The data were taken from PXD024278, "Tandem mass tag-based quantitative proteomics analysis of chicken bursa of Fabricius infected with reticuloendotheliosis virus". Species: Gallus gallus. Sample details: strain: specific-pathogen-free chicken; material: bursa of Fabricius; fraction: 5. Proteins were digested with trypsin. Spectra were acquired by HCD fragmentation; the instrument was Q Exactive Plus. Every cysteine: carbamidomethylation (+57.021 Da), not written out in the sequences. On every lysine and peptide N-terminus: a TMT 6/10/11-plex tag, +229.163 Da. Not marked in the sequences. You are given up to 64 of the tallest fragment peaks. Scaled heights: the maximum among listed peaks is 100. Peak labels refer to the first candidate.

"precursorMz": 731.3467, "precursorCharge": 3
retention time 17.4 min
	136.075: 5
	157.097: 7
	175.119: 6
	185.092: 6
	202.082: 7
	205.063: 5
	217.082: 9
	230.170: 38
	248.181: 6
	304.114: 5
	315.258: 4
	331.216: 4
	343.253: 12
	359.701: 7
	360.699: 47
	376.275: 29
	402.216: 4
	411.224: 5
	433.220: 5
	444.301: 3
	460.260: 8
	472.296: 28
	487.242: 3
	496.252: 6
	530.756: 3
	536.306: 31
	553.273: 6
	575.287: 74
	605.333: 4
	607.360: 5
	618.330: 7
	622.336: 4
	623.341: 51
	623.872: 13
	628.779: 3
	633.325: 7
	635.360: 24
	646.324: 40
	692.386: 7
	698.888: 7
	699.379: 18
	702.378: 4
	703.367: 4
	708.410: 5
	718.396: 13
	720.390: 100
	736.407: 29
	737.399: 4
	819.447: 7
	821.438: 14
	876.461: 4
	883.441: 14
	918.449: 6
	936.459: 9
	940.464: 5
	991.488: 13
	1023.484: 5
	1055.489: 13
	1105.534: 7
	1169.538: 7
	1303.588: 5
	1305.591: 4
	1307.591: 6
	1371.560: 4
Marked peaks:
m/z 720.390: y4
m/z 623.341: y3
m/z 360.699: y4^2
m/z 230.170: whole tag
m/z 536.306: y2
m/z 736.407: b4
m/z 376.275: y1
m/z 472.296: b2
m/z 635.360: b3
m/z 821.438: y5
m/z 883.441: b5
m/z 718.396: b4-18
m/z 1055.489: b7
m/z 991.488: b7-64
m/z 343.253: b1
m/z 217.082: int DT
m/z 936.459: y6
m/z 157.097: int PS-28
m/z 1169.538: b8
m/z 819.447: b5-64
m/z 1105.534: b8-64
m/z 202.082: int NS
m/z 185.092: int PS
m/z 1307.591: b10-64
m/z 918.449: y6-18
m/z 304.114: int SDT
m/z 708.410: a4
m/z 411.224: y5^2
m/z 940.464: b6
m/z 607.360: a3
m/z 136.075: Imm-Y
m/z 205.063: int M[Oxidation]G
m/z 876.461: b6-64
m/z 315.258: a1
m/z 402.216: y5-18^2
m/z 703.367: y4-17
m/z 702.378: y4-18
m/z 444.301: a2
Suggested sequence: LEYTM[Oxidation]GDNSDTPSCK 99%
Formula: C85[13C]8H148N20[15N]2O34S2
Explained intensity: 69%
Backbone bonds with an ion: 14 of 14
From protein: Eukaryotic translation initiation factor 4 gamma 1 (EIF4G1, A0A8V0Z8Y0)
Position in protein: 1470-1484